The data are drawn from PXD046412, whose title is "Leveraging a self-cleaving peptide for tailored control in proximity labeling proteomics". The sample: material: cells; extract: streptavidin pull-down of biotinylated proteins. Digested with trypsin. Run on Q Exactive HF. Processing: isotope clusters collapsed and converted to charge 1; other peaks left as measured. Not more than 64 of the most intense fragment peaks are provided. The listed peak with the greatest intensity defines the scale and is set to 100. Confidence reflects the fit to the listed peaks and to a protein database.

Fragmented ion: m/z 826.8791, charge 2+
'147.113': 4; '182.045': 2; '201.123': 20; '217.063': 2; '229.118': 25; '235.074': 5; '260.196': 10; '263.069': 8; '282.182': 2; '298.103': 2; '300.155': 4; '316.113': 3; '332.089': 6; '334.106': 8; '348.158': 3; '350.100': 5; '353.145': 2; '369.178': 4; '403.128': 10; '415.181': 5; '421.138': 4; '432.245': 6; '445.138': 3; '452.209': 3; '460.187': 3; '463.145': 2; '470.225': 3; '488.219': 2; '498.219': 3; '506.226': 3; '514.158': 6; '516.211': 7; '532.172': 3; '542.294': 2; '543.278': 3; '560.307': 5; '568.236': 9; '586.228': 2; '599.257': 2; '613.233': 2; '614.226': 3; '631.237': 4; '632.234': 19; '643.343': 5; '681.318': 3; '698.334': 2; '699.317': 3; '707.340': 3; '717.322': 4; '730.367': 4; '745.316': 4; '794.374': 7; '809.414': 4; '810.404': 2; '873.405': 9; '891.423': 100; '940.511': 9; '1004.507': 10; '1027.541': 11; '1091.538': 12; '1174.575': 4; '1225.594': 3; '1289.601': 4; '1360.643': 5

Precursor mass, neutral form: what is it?
1651.744 Da, obtained as 2 × (m/z − 1.00728).

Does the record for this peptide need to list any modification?
Modified: yes (oxidation on M5 and oxidation on M10).

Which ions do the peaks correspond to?
891.423 y(8), 229.118 b(2), 201.123 a(2), 632.234 internal-PSM[+15.9949]QGD, 1091.538 y(10), 1027.541 y(10)-CH4SO, 260.196 y(2), 1004.507 y(9), 940.511 y(9)-CH4SO, 873.405 y(8)-H2O, 334.106 internal-ADM[+15.9949], 263.069 internal-DM[+15.9949], 794.374 y(7), 332.089 internal-DM[+15.9949]S-H2O, 432.245 y(4), 415.181 b(4), 560.307 y(5), 235.074 internal-M[+15.9949]S, 1360.643 y(13)-CH4SO, 643.343 y(6)-CH4SO, 350.100 internal-DM[+15.9949]S, 1289.601 y(12)-CH4SO, 300.155 b(3), 631.237 b(6)-H2O, 1174.575 y(11)-CH4SO, 730.367 y(7)-CH4SO, 421.138 internal-ADM[+15.9949]S, 147.113 y(1), 543.278 y(5)-NH3, 348.158 internal-M[+15.9949]SL, 460.187 internal-PSM[+15.9949]Q, 316.113 internal-EAD, 707.340 y(6), 498.219 b(5)-CH4SO, 463.145 internal-EADM[+15.9949], 298.103 internal-EAD-H2O, 217.063 internal-M[+15.9949]S-H2O, 698.334 b(7)-CH4SO, 542.294 y(5)-H2O

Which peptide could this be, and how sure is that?
VEADM[+15.9949]SLPSM[+15.9949]QGDLK - 99%

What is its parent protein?
Protein AHNAK2 (AHNAK2, Q8IVF2), residues 1358 to 1372.

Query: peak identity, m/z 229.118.
It is b(2) at m/z 229.118: the first 2 residues (VE), charge 1+.